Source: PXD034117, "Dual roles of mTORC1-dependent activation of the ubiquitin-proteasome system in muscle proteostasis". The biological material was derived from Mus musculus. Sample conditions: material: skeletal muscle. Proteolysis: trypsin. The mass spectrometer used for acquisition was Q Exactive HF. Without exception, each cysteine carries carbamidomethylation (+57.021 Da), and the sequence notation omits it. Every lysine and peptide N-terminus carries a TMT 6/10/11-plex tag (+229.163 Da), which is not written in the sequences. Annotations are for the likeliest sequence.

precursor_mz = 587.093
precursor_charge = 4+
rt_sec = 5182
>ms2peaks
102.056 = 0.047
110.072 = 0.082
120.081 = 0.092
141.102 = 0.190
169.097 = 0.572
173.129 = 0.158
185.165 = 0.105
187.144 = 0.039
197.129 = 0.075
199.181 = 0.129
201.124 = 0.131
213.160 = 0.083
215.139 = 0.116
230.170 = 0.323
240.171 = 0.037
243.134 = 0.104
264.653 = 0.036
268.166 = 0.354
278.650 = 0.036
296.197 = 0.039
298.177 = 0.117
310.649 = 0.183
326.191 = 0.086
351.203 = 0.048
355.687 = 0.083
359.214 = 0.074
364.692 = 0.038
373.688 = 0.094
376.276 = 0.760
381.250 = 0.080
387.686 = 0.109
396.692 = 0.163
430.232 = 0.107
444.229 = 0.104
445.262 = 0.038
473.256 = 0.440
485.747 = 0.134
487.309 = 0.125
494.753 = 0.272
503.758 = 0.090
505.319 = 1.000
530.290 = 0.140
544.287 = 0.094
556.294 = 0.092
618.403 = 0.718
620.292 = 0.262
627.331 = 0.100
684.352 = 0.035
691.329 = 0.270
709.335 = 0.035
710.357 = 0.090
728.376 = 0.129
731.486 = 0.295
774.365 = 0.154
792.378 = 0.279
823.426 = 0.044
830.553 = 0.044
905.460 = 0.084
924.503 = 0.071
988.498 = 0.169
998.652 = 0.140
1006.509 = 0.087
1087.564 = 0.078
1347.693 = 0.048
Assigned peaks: 376.276 = y1; 505.319 = y2; 618.403 = y3; 731.486 = y4; 830.553 = y5; 998.652 = y7; 359.214 = b1; 473.256 = b2; 620.292 = b3; 691.329 = b4; 792.378 = b5; 905.460 = b6; 1006.509 = b7; 1347.693 = b10; 487.309 = y2-H2O; 556.294 = b3-CH4SO; 627.331 = b4-CH4SO; 728.376 = b5-CH4SO; 774.365 = b5-H2O; 988.498 = b7-H2O; 1087.564 = b8-H2O; 445.262 = a2; 141.102 = int(PA-CO); 169.097 = int(PA); 173.129 = int(TV-CO); 185.165 = int(VL-CO); 187.144 = int(TL-CO); 197.129 = int(TL-H2O); 201.124 = int(TV); 213.160 = int(VL); 215.139 = int(TL); 243.134 = int(LE); 268.166 = int(PAV); 381.250 = int(PAVI); 102.056 = imm(E); 230.170 = whole tag
Sequence: ENM[Oxidation]ATLTVLEPAVIIEK
Reliability: high, 99%
Other candidates: none in contention
Bonds covered: 13 of 16
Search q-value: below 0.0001
Taxon: Mus musculus